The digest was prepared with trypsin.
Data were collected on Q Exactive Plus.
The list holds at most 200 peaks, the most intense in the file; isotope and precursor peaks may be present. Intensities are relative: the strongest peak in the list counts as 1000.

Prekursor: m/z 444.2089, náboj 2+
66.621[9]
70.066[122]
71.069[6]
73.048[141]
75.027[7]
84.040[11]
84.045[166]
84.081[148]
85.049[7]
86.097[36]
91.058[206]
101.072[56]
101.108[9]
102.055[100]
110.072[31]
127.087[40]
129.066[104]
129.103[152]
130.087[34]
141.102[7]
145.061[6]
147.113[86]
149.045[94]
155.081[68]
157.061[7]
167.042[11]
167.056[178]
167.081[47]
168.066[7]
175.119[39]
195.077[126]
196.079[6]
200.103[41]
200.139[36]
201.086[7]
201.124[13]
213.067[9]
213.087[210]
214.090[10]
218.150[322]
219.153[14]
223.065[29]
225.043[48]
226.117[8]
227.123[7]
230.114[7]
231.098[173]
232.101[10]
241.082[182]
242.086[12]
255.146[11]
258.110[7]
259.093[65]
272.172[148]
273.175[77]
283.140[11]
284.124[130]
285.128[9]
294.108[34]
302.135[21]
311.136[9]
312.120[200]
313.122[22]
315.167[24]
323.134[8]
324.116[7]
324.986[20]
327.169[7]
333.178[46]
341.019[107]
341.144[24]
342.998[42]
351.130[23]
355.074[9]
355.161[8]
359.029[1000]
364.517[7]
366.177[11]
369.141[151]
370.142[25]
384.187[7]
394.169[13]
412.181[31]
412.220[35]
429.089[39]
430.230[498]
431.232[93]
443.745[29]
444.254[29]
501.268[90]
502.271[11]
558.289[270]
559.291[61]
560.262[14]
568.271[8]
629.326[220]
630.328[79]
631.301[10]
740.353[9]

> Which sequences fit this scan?
EEAGAPDAK (firm)

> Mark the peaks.
mz,ion
147.113,y1
218.150,y2
333.178,y3
430.230,y4
501.268,y5
558.289,y6
629.326,y7
315.167,y7 2+
259.093,b2
129.103,y1-H2O
130.087,y1-NH3
200.139,y2-H2O
201.124,y2-NH3
412.220,y4-H2O
740.353,y8-H2O
241.082,b2-H2O
312.120,b3-H2O
369.141,b4-H2O
102.055,a1
231.098,a2
302.135,a3
101.072,AG-CO internal
129.066,AG internal
200.103,AGA internal
201.086,EA internal
213.087,PD internal
226.117,GAP internal
258.110,EAG internal
284.124,APD internal
341.144,GAPD internal
355.161,APDA internal
70.066,immonium P
84.045,immonium E-H2O
84.081,immonium K-NH3
101.108,immonium K
71.069,immonium P isotope
85.049,immonium E-H2O isotope
214.090,PD internal isotope
219.153,y2 isotope
232.101,a2 isotope
242.086,b2-H2O isotope
285.128,APD internal isotope
313.122,b3-H2O isotope
370.142,b4-H2O isotope
431.232,y4 isotope
502.271,y5 isotope
559.291,y6 isotope
630.328,y7 isotope

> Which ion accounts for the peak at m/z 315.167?
The signal at m/z 315.167 corresponds to y7 2+, namely the last 7 residues (AGAPDAK), charge 2+.

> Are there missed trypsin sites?
None were missed.

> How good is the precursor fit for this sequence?
With a calculated m/z of 444.2089, the error comes to 0.0 ppm.

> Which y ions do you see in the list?
y1, y2, y3, y4, y5, y6 and y7.